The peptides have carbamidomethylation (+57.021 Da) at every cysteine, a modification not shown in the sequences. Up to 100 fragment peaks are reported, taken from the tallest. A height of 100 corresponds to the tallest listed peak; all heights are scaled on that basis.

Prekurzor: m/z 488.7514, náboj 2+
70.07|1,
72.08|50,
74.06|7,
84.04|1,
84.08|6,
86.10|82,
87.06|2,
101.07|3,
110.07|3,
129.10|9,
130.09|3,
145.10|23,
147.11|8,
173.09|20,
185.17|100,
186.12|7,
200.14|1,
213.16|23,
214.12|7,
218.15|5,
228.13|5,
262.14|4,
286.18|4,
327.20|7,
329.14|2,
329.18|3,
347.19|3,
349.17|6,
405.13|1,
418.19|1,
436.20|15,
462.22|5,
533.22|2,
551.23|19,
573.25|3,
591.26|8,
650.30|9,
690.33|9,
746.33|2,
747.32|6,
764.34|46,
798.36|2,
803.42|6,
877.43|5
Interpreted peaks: 72.08 is immonium V, 84.08 is immonium K-NH3, 86.10 is immonium L/I, 87.06 is immonium N, 129.10 is y1-H2O, 130.09 is y1-NH3, 147.11 is y1, 185.17 is a2, 186.12 is NV-CO internal, 200.14 is IN-CO internal, 213.16 is b2, 214.12 is NV internal, 228.13 is IN internal, 262.14 is y2, 327.20 is b3, 329.14 is NVD internal, 349.17 is y3, 405.13 is DSSD internal, 418.19 is y4-H2O, 436.20 is y4, 533.22 is y5-H2O, 551.23 is y5, 650.30 is y6, 746.33 is y7-H2O, 747.32 is y7-NH3, 764.34 is y7, 877.43 is y8
Best hit: VINVDSSDK [0.99]
Mods: none | Explained intensity: 80% | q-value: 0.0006 | Observed mass: 975.488 Da

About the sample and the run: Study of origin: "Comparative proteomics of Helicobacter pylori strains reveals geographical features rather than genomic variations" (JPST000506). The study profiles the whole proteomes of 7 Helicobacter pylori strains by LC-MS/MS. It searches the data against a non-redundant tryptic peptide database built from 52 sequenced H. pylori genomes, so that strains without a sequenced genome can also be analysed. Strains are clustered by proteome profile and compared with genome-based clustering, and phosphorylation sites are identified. Recorded for this sample: organism: Helicobacter pylori. Digested with trypsin.